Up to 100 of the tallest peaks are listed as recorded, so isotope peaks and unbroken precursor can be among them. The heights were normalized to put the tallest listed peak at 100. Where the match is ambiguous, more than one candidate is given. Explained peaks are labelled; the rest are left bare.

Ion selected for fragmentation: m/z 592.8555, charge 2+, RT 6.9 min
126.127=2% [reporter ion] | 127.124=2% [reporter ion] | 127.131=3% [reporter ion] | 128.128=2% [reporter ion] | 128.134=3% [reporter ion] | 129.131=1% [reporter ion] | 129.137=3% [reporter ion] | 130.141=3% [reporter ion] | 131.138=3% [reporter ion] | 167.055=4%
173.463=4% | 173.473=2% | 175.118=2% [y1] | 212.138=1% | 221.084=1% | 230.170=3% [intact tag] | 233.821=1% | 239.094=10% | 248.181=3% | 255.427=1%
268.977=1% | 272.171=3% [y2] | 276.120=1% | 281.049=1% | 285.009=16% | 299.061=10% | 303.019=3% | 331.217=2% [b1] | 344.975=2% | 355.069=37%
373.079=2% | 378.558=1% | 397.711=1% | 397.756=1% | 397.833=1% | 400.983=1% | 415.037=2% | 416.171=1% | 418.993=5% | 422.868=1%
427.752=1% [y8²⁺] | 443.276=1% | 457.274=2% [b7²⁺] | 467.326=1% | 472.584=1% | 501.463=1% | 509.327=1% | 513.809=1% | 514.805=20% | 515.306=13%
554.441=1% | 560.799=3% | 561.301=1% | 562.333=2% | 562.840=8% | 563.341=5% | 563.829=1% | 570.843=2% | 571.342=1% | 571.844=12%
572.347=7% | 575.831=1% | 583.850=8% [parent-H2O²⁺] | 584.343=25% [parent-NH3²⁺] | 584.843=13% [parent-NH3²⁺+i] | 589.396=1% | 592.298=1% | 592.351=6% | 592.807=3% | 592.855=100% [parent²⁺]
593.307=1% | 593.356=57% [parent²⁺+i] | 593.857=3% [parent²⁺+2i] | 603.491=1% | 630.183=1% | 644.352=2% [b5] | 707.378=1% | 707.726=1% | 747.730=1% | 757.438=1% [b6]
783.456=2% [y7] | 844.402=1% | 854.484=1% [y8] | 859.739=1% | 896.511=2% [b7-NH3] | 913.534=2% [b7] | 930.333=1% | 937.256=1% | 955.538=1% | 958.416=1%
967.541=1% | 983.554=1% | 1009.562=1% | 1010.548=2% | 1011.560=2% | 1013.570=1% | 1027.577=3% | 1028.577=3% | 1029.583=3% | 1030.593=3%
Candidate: [TMT6plex]-TAGGQIRPR - good, 95%
Theoretical neutral mass: 1183.6988 Da | Matched intensity: 52% | Bonds covered: 6 of 8 | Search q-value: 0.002 | Species: Chaetomium thermophilum | Residues the ladder does not order: G3-Q5

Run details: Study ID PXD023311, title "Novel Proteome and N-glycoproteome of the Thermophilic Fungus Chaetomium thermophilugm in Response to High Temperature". The sample material stems from Thermochaetoides thermophila. Experimental condition: strain: CGMCC 3.17990; material: mycelium; medium: CCM medium; time: 3 days growth; temperature: 30, 50 and 55 °C mixed in one TMT set; fraction: 18. Protease: trypsin. The measurements used Q Exactive Plus as the mass spectrometer and HCD for fragmentation.